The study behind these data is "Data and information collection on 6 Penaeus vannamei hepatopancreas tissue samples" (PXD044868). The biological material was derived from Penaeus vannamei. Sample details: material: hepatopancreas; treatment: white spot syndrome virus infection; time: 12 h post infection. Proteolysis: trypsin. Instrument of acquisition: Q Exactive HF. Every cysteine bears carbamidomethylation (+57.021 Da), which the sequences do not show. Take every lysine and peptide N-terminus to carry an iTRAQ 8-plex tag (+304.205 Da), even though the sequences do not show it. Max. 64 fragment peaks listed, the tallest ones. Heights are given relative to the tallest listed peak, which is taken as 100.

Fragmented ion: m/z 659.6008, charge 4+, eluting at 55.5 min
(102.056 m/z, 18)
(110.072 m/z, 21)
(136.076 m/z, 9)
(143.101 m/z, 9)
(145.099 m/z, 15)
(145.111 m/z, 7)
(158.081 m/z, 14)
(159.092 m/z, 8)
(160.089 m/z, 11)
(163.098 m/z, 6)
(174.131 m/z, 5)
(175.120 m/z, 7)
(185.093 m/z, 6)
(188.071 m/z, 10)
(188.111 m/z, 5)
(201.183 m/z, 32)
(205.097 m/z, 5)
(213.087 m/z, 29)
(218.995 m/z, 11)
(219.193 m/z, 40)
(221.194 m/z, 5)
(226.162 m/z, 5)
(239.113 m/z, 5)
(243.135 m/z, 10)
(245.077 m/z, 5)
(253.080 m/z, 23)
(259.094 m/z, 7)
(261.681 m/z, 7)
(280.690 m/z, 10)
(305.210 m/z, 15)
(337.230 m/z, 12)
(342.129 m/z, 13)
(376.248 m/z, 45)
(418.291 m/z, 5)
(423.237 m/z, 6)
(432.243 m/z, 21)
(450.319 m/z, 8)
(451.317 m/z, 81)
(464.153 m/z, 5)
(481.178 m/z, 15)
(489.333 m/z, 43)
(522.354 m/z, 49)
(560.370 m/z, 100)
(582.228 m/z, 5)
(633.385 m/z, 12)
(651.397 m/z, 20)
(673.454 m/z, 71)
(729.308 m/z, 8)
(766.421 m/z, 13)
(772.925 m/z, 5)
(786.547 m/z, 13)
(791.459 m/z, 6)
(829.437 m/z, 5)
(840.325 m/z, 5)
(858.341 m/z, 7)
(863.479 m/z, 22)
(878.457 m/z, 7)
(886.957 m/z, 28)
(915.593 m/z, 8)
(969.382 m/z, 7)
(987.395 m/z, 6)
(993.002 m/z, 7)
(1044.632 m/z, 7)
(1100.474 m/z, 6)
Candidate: AIAIIEEFTHNNDPDEAK, near certain
Mods: only the fixed ones
Chemical formula: C102[13C]14H183N29[15N]2O38
Intensity explained: 69%
Bonds covered: 13 of 17
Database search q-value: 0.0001
Order not shown by the fragments: F8-N12
Assignments: [(102.056, "immonium E"), (110.072, "immonium H"), (185.093, "int. DP-CO"), (213.087, "int. DP"), (226.162, "y1^2"), (239.113, "int. TH"), (243.135, "int. IE"), (245.077, "int. DE"), (259.094, "int. EE"), (261.681, "y2^2"), (305.210, "tag ion"), (342.129, "int. PDE"), (376.248, "b1"), (423.237, "y5-H2O^2"), (432.243, "y5^2"), (451.317, "y1"), (481.178, "int. HNND"), (489.333, "b2"), (522.354, "y2"), (560.370, "b3"), (633.385, "y3-H2O"), (651.397, "y3"), (673.454, "b4"), (766.421, "y4"), (786.547, "b5"), (829.437, "b12^2"), (863.479, "y5"), (878.457, "b13-NH3^2"), (886.957, "b13^2"), (915.593, "b6"), (993.002, "b15^2"), (1044.632, "b7")]